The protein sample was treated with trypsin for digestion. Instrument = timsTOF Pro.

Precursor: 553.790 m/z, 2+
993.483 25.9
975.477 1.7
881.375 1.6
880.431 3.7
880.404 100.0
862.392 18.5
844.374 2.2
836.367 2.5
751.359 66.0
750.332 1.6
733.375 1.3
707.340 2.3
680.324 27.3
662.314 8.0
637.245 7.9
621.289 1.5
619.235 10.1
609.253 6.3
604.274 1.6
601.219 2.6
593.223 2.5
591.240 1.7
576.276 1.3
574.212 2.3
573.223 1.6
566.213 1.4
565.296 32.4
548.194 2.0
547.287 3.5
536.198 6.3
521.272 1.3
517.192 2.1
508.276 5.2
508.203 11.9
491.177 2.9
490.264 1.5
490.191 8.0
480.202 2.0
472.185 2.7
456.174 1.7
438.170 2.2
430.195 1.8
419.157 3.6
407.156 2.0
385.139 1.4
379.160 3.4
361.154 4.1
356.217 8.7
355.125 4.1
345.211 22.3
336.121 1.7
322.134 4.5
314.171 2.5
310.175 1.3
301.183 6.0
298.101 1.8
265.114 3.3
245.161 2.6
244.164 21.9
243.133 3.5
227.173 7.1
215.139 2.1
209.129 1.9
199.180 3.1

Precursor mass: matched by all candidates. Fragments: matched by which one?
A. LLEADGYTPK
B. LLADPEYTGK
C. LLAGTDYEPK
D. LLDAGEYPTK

Best fit: A

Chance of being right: 99%
Labelled peaks: {"y2": 244.164, "y3": 345.211, "y4": 508.276, "y5": 565.296, "y6": 680.324, "y7": 751.359, "y8": 880.404, "y9": 993.483, "b2": 227.173, "b3": 356.217, "y4-H2O": 490.264, "y5-H2O": 547.287, "y6-H2O": 662.314, "y8-H2O": 862.392, "y9-H2O": 975.477, "a2": 199.180, "int. LE-CO": 215.139, "int. LE": 243.133, "int. LEA": 314.171, "int. ADGY": 407.156}